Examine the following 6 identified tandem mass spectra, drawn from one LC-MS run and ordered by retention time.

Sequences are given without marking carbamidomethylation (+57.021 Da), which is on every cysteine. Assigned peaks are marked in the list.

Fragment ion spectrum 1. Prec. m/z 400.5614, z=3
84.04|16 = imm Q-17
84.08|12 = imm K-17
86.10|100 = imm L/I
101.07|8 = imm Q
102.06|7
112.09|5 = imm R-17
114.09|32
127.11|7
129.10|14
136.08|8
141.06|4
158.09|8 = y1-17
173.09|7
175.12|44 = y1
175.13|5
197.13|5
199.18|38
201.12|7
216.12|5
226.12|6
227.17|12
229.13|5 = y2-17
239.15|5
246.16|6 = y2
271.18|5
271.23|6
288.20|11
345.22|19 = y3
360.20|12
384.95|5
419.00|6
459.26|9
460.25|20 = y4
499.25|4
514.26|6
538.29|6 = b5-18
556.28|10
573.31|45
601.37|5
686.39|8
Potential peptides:
  KTPQTALDVAR [85%]

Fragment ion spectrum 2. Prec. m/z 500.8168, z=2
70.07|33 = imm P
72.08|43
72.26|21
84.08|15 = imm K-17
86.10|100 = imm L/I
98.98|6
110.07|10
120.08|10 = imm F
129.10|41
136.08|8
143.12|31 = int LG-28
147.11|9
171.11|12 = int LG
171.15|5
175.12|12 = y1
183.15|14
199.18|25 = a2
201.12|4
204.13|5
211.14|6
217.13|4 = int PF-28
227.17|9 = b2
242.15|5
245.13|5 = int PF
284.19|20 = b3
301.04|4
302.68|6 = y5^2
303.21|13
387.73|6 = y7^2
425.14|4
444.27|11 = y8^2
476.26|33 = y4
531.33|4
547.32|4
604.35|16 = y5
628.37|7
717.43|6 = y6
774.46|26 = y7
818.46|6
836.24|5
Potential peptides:
  LLGIKPFGR [99%]
Species: Nitrospira moscoviensis

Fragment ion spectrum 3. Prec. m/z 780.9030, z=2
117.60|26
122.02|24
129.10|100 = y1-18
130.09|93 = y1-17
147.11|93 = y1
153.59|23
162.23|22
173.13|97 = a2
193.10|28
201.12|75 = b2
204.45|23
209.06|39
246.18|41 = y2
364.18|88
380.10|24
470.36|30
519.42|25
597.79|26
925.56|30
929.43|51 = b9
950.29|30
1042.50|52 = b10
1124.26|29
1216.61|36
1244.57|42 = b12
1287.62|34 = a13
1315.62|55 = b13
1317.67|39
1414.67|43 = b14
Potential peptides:
  SIVGDDRADIMAAVK [90%]
Species: Nitrospira moscoviensis

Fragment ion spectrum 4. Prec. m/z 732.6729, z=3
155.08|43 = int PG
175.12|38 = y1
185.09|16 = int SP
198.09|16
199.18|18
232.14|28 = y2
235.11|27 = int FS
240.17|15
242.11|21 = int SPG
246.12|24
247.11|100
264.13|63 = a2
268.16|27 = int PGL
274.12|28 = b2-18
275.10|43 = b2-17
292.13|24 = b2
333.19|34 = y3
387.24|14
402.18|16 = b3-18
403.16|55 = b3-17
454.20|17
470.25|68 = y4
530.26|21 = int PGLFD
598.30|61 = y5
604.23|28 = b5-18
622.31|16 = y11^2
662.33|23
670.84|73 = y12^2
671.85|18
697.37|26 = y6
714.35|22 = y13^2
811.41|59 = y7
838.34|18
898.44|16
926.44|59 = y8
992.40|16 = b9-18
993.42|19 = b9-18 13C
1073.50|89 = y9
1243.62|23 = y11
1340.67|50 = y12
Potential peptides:
  QYQSDFSPGLFDNVQHTGR [99%]
Species: Nitrospira moscoviensis

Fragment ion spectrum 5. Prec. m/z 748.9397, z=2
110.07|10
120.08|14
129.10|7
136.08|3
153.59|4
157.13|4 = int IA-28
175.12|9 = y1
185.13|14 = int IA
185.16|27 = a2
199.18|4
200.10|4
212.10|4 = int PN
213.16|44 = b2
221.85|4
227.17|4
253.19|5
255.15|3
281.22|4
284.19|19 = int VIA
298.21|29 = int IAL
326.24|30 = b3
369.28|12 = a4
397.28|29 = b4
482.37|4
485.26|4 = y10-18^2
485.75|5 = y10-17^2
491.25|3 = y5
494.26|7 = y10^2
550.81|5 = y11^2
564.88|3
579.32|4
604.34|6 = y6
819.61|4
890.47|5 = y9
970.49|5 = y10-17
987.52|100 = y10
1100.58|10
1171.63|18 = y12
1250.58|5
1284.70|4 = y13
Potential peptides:
  IVIALPNTALSASAR [99%]
Species: Nitrospira moscoviensis

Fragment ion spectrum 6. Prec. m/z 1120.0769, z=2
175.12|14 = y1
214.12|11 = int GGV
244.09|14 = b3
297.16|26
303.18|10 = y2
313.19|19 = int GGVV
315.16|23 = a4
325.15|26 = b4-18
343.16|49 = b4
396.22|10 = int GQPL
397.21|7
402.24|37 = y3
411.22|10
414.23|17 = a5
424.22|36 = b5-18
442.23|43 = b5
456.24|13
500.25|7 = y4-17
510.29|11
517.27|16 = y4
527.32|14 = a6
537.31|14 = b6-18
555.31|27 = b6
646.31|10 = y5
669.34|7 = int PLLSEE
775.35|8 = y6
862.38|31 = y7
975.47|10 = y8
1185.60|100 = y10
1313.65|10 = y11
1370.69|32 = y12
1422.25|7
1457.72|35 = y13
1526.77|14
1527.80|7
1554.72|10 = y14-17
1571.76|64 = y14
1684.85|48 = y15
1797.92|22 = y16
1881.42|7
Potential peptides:
  EGGVVIINSGQPLLSEEDVQR [99%]
Species: Nitrospira moscoviensis

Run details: The biological source of the sample is Nitrospira moscoviensis. The sample: run type: fraction series; strain: M-1; genome: NZ_CP011801.1; material: cells; medium: NOB mineral salts medium with nitrite; setting: membrane bioreactor, steady state; extract: soluble protein fraction, high pH reversed-phase fractionated; fraction: high pH fraction 8. Protease used: trypsin. MS instrument: Q Exactive.